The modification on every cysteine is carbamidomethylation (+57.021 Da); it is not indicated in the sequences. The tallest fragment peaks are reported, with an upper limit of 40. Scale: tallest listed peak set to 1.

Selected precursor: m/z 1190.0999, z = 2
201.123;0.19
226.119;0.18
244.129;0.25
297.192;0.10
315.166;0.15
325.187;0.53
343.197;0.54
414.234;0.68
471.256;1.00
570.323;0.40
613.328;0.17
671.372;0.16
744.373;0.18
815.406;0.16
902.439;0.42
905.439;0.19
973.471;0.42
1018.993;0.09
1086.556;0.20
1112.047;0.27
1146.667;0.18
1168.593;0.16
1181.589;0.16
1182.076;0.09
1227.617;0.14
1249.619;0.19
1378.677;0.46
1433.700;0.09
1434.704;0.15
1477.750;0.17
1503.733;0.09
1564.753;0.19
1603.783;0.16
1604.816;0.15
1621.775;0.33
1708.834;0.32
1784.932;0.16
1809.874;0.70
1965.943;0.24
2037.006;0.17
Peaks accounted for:
613.328: y(5)
744.373: y(6)
815.406: y(7)
902.439: y(8)
973.471: y(9)
1086.556: y(10)
1249.619: y(11)
1378.677: y(12)
1564.753: y(14)
1621.775: y(15)
1708.834: y(16)
1809.874: y(17)
905.439: y(17)(2+)
1965.943: y(19)
2037.006: y(20)
1018.993: y(20)(2+)
1112.047: y(22)(2+)
244.129: b(2)
343.197: b(3)
414.234: b(4)
471.256: b(5)
570.323: b(6)
671.372: b(7)
1477.750: b(15)
1603.783: y(15)-18
226.119: b(2)-18
325.187: b(3)-18
1181.589: p-17(2+)
201.123: int VT
315.166: int SVAG
First choice: (carb)-ISVAGVTSGSVEYLASAMHEVTK 90%
PTMs: carbamylation on the N-terminus
Formula: C102H167N27O36S
Mass error: +2.7 ppm
Matched intensity: 88%
Bond coverage: 17 of 22
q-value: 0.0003
Protein: Aspartate aminotransferase (NEMVEDRAFT_v1g86861, A7RMR5)
Species: Nematostella vectensis
Measured neutral mass: 2378.185 Da
Order not fixed by the main ion series: S10-V11, H19-K23

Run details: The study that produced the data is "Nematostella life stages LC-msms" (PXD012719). The sample originates from Nematostella vectensis. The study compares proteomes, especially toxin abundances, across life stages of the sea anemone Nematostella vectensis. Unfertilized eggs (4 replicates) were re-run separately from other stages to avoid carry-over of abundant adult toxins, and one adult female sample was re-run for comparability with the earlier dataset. Enzyme used for proteolysis: trypsin. Acquisition details: instrument Q Exactive, fragmentation HCD.